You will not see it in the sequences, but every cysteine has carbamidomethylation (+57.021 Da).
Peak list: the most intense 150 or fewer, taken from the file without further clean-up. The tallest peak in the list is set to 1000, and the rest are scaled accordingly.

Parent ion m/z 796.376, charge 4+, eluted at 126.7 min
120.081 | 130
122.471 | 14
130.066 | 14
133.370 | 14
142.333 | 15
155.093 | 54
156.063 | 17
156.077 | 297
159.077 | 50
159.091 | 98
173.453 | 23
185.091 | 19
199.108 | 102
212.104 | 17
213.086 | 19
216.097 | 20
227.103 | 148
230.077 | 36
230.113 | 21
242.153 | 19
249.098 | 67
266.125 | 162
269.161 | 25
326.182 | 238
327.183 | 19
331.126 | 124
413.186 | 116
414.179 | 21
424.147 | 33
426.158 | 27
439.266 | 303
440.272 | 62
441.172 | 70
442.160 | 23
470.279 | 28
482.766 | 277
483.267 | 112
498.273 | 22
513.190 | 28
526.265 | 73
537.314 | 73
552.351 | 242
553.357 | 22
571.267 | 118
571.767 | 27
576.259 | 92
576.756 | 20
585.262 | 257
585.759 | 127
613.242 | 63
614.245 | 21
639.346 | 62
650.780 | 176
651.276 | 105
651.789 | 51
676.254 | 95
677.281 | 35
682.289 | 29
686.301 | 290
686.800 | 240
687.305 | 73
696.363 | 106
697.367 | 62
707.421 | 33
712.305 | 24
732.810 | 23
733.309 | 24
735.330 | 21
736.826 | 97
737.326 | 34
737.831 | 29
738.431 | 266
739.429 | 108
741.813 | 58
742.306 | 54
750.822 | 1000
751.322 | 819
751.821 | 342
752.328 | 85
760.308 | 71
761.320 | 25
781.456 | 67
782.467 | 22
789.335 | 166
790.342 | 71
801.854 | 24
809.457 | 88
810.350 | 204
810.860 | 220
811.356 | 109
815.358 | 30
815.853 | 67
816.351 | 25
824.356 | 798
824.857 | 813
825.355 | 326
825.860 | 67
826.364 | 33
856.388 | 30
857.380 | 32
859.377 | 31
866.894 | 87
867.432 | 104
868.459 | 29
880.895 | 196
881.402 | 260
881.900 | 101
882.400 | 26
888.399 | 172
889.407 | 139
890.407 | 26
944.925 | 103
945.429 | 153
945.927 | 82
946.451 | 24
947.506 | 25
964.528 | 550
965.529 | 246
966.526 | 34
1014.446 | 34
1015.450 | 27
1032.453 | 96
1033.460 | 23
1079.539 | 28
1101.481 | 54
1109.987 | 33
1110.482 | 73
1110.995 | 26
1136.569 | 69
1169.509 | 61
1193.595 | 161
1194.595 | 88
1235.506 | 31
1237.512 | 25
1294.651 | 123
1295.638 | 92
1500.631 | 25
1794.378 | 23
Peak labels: 120.08: imm. F, 156.08: y1, 159.08: int(TG), 159.09: imm. W, 185.09: int(DP-CO), 199.11: int(PE-CO), 212.10: int(QT-H2O), 213.09: int(DP), 216.10: int(TGG), 227.10: int(PE), 230.08: int(GGD), 230.11: int(QT), 249.10: b2-NH3, 266.13: b2, 269.16: y2, 326.18: y3, 327.18: y3 M+1, 331.13: int(TGGD), 426.16: b3, 439.27: y4, 440.27: y4 M+1, 470.28: int(WLLG), 482.77: y8++, 483.27: y8++ M+1, 513.19: b4, 526.27: int(PEWL), 552.35: y5, 553.36: y5 M+1, 576.26: b10-H2O++, 576.76: b10-H2O++ M+1, 585.26: b10++, 585.76: b10++ M+1, 639.35: int(PEWLL), 650.78: b11++, 651.28: b11++ M+1, 676.25: b5, 686.30: b12++, 686.80: b12++ M+1, 687.31: b12++ M+2, 738.43: y6, 739.43: y6 M+1, 741.81: b13-H2O++, 750.82: b13++, 751.32: b13++ M+1, 751.82: b13++ M+2, 752.33: b13++ M+3, 789.34: b6, 790.34: b6 M+1, 815.36: b14-H2O++, 815.85: b14-NH3++, 816.35: b14-NH3++ M+1, 824.36: b14++, 824.86: b14++ M+1, 825.36: b14++ M+2, 825.86: b14++ M+3, 880.90: b15++, 881.40: b15++ M+1, 881.90: b15++ M+2, 882.40: b15++ M+3, 888.40: b7, 889.41: b7 M+1, 890.41: b7 M+2, 944.93: b16++, 945.43: b8, 964.53: y8, 965.53: y8 M+1, 966.53: y8 M+2, 1014.45: b9-H2O, 1015.45: b9-H2O M+1, 1032.45: b9, 1033.46: b9 M+1, 1079.54: y9, 1101.48: b20-NH3++, 1109.99: b20++, 1110.48: b20++ M+1, 1136.57: y10, 1169.51: b10, 1193.60: y11, 1194.60: y11 M+1, 1294.65: y12, 1500.63: b13
Proposed sequence: HQCSYLVGSHMAEFLQTGGDPEWLLGLH
Posterior probability: 99%
Also possible: none
Mods: only the fixed ones | Molecular formula: C142H208N38O42S2 | Bond coverage: 25 of 27 | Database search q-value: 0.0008 | Protein match: Sestrin-2 (SESN2, P58004) | Organism: Homo sapiens | Precursor neutral mass: 3181.475 Da | Stretches of unproven order: H1-Q2, P21-E22

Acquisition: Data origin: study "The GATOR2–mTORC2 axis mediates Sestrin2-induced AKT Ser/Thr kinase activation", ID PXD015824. The sample originates from Homo sapiens. Recorded for this sample: strain: HepG2; material: cell lysate; extract: anti-Flag pull-down; time: 24 h after adenovirus. Protease: trypsin. Instrument used: Orbitrap Fusion. Fragmentation used: HCD.